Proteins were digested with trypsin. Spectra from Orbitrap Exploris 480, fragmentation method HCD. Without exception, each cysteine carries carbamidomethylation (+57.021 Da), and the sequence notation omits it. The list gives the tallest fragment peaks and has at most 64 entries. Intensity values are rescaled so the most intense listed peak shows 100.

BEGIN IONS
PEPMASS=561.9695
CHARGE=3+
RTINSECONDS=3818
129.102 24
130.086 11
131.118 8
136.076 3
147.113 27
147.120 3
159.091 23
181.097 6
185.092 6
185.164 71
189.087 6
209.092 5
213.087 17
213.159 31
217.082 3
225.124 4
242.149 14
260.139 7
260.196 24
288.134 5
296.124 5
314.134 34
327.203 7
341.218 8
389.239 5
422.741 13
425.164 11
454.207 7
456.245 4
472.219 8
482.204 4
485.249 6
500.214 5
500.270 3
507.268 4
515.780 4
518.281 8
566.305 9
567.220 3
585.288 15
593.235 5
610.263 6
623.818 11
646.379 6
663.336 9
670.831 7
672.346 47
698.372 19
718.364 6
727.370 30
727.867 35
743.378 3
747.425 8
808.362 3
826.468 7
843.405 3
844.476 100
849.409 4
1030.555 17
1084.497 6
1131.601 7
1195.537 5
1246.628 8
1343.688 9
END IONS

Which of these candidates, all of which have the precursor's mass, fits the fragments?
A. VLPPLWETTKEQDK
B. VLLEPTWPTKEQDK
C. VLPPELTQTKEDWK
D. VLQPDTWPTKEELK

Answer D: VLQPDTWPTKEELK. Totals of matched b and y ions: 2 for A, 2 for B, 2 for C and 18 for D.

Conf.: 0.99
Labelled peaks:
- y(1)-H2O, 129.102
- y(1)-NH3, 130.086
- y(1), 147.113
- imm W, 159.091
- int PD-CO, 185.092
- a(2), 185.164
- int DT-CO, 189.087
- int PD, 213.087
- b(2), 213.159
- int DT, 217.082
- int LQ, 242.149
- int TW-CO, 260.139
- y(2), 260.196
- int TW, 288.134
- int PDT-H2O, 296.124
- int PDT, 314.134
- int PTK, 327.203
- b(3), 341.218
- y(3), 389.239
- y(7)^2, 422.741
- int PTKE, 456.245
- int PDTW, 500.214
- y(4)-H2O, 500.270
- y(8)-NH3^2, 507.268
- y(8)^2, 515.780
- y(4), 518.281
- y(9)^2, 566.305
- int PTKEE, 585.288
- y(10)^2, 623.818
- y(5), 646.379
- y(11)-H2O^2, 663.336
- y(11)^2, 672.346
- int PTKEEL, 698.372
- y(12)-H2O^2, 727.370
- y(12)-NH3^2, 727.867
- y(6), 747.425
- y(7)-H2O, 826.468
- y(7), 844.476
- y(8), 1030.555
- y(9), 1131.601
- y(10), 1246.628
- y(11), 1343.688